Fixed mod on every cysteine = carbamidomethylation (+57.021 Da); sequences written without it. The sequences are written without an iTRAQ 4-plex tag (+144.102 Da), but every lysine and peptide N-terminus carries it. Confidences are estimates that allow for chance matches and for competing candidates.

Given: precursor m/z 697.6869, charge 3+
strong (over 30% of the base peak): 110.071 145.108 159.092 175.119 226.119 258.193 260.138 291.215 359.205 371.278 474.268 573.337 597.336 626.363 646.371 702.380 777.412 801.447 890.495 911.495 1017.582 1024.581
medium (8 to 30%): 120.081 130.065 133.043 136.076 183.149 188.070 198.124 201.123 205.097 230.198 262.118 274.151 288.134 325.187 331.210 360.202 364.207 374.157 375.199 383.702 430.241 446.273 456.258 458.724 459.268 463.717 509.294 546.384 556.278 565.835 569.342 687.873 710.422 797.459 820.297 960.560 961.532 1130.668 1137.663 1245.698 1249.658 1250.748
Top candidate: SQVHSTCWALMGLMAVR, 90%
Bonds covered: 7 of 16 | Protein: Lanosterol synthase (Lss, Q8BLN5) | Location: 648-664 | Organism: Mus musculus | Neutral mass: 2090.039 Da
Interpreted peaks: {"110.071": "immonium H", "133.043": "immonium C(cam)", "145.108": "tag ion", "159.092": "immonium W", "175.119": "y1", "360.202": "b2", "383.702": "b6-18^2+", "459.268": "b3", "463.717": "b7-18^2+", "646.371": "y6", "777.412": "y7", "890.495": "y8", "961.532": "y9"}

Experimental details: The sample was taken from Mus musculus. Recorded for this sample: material: sperm; itraq mix: Cmtm4 knockout and wild type. Cleavage enzyme: trypsin. Instrument | Q Exactive.